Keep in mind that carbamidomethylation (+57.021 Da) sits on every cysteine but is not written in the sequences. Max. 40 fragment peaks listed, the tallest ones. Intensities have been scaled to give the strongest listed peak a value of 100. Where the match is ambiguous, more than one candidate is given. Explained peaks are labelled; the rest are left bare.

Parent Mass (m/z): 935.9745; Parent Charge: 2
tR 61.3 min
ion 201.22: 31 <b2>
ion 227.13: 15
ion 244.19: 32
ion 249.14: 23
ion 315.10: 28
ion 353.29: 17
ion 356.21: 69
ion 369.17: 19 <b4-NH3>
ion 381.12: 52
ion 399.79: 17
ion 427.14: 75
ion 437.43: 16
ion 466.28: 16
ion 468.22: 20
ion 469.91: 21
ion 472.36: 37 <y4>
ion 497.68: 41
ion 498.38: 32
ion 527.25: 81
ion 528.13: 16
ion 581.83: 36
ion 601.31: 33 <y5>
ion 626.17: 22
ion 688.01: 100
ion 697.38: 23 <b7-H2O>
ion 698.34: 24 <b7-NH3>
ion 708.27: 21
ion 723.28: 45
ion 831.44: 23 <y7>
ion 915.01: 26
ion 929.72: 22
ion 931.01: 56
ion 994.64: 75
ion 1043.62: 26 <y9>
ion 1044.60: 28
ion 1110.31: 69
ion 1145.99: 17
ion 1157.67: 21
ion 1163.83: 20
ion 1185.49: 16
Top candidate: AEQGETVLIVDDEPTVR (confidence 0.90)
Modified residues: none
Formula: C79H131N21O31
Calculated mass: 1869.9320 Da
Precursor error: +1.3 ppm
Matched intensity: 16%
Bonds covered: 5 of 16
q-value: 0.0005

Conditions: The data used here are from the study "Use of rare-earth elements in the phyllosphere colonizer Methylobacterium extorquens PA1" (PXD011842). Sample origin: Methylorubrum extorquens PA1. The sample: strain: PA1; material: bacterial cells; setting: in planta (Arabidopsis thaliana phyllosphere). Digestion: trypsin. Fragment spectra were generated by HCD and measured on Orbitrap Fusion. Fragment masses are of low resolution, good to about 0.5 m/z.